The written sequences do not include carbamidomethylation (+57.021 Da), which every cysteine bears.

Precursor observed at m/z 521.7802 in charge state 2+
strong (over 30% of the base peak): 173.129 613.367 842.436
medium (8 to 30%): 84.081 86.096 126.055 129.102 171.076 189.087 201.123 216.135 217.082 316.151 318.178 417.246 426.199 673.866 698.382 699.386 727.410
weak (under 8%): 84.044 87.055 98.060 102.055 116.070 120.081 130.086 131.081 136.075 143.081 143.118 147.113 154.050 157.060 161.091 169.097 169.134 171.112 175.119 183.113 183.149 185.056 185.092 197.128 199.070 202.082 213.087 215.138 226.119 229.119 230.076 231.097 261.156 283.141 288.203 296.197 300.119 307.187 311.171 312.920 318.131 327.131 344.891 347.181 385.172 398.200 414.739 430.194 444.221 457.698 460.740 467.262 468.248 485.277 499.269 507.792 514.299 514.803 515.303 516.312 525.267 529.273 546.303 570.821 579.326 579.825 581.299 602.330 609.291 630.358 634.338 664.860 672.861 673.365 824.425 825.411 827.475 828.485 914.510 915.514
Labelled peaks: 173.129 (a2) | 613.367 (y6) | 842.436 (y8) | 129.102 (y1-H2O) | 417.246 (y4) | 318.178 (y3) | 201.123 (b2) | 86.096 (L/I immonium) | 727.410 (y7) | 84.081 (K-NH3 immonium) | 316.151 (b3) | 426.199 (internal-DNPV) | 307.187 (y6++) | 147.113 (y1) | 516.312 (y5) | 229.119 (internal-LD) | 87.055 (N immonium) | 169.134 (internal-PV-CO) | 230.076 (internal-DN) | 261.156 (y2) | 197.128 (internal-PV) | 430.194 (b4) | 130.086 (y1-NH3) | 327.131 (internal-DNP) | 311.171 (internal-NPV) | 825.411 (y8-NH3) | 296.197 (internal-PVV) | 609.291 (b6-NH3) | 467.262 (internal-PVVGN) | 202.082 (internal-DN-CO) | 183.113 (b2-H2O) | 824.425 (y8-H2O)
Sequences that fit: {"SLDNPVVGNK": "99%"}
PTMs: none
Theoretical neutral mass: 1041.5455 Da
Precursor error: +0.4 ppm
Matched intensity: 56%
Bond coverage: 8 of 9
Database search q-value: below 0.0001
From protein: Urease accessory protein UreH-like transmembrane domain-containing protein (KIW84_074132, A0A9D5A014)
Observed mass: 1041.546 Da

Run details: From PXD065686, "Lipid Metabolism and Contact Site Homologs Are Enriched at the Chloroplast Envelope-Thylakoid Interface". Organism of origin: Lathyrus oleraceus. Sample conditions: material: chloroplast membrane fraction; extract: sucrose gradient membrane fraction, in-gel tryptic digest. Digestion was done with trypsin. Recorded on Orbitrap Eclipse.